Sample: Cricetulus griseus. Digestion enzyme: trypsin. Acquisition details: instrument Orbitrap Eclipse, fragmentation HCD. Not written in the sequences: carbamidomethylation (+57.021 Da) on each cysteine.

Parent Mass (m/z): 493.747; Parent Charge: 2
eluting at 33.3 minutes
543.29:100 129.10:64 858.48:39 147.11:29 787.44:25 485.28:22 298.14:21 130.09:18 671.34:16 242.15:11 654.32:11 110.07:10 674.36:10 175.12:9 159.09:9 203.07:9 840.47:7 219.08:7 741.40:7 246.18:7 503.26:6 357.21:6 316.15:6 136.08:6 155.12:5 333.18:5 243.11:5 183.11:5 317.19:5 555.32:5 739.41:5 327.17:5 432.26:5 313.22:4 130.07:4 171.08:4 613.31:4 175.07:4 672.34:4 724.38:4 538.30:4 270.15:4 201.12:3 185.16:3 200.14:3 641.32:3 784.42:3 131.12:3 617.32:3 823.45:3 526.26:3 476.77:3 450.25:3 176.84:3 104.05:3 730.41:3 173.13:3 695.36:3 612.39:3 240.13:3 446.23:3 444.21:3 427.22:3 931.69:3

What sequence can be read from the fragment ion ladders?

In neutral form, the 2+ precursor at m/z 493.747 has a mass of 985.479 Da.

y series read C-terminus first; origin at water plus a proton (19.018):
y1 175.12: +156.10 = R
y3 317.19: +142.07 = a mass that would fit A + A
y4 446.23: +129.04 = E
y5 543.29: +97.06 = P
y6 671.34: +128.05 = Q
y7 784.42: +113.08 = L/I
From the last y ion to the intact peptide (MH+): 202.07 = possibly A + M, or D + S

b series, N-terminal residue first, counted from a proton (1.007):
b2 203.07: +202.06 = possibly A + M, or D + S
b3 316.15: +113.08 = L/I
b4 444.21: +128.06 = Q

Together the steps give {202.06}LQPE{142.07}R, with each open stretch written as its mass. L is written for L/I.

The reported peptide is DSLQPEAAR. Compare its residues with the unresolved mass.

202.06: DS, 202.059 by calculation
142.07: AA, 142.074 by calculation
Whole peptide: calculated 985.483 Da, measured 985.479.

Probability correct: 0.99
Fragment annotation: 175.07 (a2) | 175.12 (y1) | 203.07 (b2) | 298.14 (b3-H2O) | 316.15 (b3) | 317.19 (y3) | 327.17 (y6-H2O++) | 427.22 (y8-H2O++) | 444.21 (b4) | 446.23 (y4) | 526.26 (y5-NH3) | 543.29 (y5) | 654.32 (y6-NH3) | 671.34 (y6) | 784.42 (y7)
Likely also present: KAINQWVK, charge 2, m/z 493.79; its peaks: 147.11 (y1) | 200.14 (b2) | 246.18 (y2) | 313.22 (b3) | 432.26 (y3) | 555.32 (b5) | 674.36 (y5) | 741.40 (b6) | 787.44 (y6) | 840.47 (b7) | 858.48 (y7)